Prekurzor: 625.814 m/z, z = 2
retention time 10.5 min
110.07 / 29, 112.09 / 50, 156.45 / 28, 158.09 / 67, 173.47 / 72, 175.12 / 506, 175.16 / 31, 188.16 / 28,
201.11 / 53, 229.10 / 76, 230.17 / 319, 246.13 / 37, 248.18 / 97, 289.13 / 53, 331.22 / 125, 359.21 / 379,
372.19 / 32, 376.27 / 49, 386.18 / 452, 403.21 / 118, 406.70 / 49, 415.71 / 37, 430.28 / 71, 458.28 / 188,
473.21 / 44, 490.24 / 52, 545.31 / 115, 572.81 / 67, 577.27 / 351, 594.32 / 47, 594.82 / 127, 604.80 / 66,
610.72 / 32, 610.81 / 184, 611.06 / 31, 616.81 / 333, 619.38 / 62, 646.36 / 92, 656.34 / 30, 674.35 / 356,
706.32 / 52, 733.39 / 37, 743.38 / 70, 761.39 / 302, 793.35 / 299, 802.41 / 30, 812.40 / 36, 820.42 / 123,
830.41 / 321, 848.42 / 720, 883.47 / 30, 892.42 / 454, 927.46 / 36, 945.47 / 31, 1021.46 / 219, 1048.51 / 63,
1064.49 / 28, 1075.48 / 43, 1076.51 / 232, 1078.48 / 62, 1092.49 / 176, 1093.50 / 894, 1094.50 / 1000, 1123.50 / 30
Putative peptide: [TMT6plex]-EVSESSPMR (confidence 0.99)
Modifications: a TMT 6/10/11-plex tag on the N-terminus | Molecular formula: C48[13C]4H88N13[15N]O19S | Bond coverage: 8 of 8 | Source protein: coproporphyrinogen oxidase (CTHT_0005000, G0RY10) | Neutral mass: 1249.613 Da | Termini: one end was not made by the enzyme
Peak assignments:
- 112.09: immonium R-NH3
- 158.09: y1-NH3+
- 175.12: y1+
- 201.11: internal PM-CO
- 229.10: internal PM
- 230.17: cleaved tag
- 289.13: y2-NH3+
- 331.22: a1+
- 359.21: b1+
- 386.18: y3-NH3+
- 403.21: y3+
- 430.28: a2+
- 458.28: b2+
- 490.24: y4+
- 545.31: b3+
- 577.27: y5+
- 616.81: prec-H2O++
- 646.36: a4+
- 656.34: b4-H2O+
- 674.35: b4+
- 706.32: y6+
- 733.39: a5+
- 743.38: b5-H2O+
- 761.39: b5+
- 793.35: y7+
- 820.42: a6+
- 830.41: b6-H2O+
- 848.42: b6+
- 892.42: y8+
- 927.46: b7-H2O+
- 945.47: b7+
- 1048.51: a8+
- 1076.51: b8+

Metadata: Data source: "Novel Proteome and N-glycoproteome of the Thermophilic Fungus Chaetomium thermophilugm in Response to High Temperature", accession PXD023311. Source species: Thermochaetoides thermophila. The sample: strain: CGMCC 3.17990; material: mycelium; medium: CCM medium; time: 3 days growth; temperature: 30, 50 and 55 °C mixed in one TMT set; fraction: 4. Cleaved with trypsin. Instrument: Q Exactive Plus, HCD.